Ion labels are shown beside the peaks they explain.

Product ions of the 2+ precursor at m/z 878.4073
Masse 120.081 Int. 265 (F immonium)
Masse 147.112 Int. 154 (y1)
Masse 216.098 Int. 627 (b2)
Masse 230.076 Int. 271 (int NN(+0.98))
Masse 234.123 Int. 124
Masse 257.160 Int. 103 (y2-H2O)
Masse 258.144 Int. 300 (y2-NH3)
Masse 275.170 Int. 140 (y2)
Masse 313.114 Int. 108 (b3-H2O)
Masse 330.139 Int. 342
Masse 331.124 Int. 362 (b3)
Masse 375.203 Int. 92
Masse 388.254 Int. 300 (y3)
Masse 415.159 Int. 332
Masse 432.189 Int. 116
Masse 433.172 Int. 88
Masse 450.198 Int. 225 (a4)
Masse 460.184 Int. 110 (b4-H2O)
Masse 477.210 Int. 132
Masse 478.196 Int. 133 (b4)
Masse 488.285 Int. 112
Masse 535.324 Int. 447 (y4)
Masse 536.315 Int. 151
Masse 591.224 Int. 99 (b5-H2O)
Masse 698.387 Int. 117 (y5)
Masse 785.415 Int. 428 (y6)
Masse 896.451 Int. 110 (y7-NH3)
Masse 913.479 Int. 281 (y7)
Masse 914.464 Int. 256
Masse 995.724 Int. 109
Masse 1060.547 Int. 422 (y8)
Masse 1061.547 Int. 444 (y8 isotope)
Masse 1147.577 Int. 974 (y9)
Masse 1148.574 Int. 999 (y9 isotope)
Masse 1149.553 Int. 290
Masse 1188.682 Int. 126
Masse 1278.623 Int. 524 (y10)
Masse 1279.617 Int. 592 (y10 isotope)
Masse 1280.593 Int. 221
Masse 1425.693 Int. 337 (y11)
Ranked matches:
#1 TNN(+0.98)FMSFQSYFLQK: 95%
Elemental formula: C81H114N18O24S | Theoretical neutral mass: 1754.7974 Da | Intensity explained: 78% | Protein match: Transcription initiation factor TFIID subunit 2 (TAF2, Q6P1X5) | Residues: 738-751 | Protein's organism: Homo sapiens | Observed mass: 1754.800 Da

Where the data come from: Material from Homo sapiens was analysed. The peptides come from proteins digested with trypsin. Fragment ions were generated by HCD.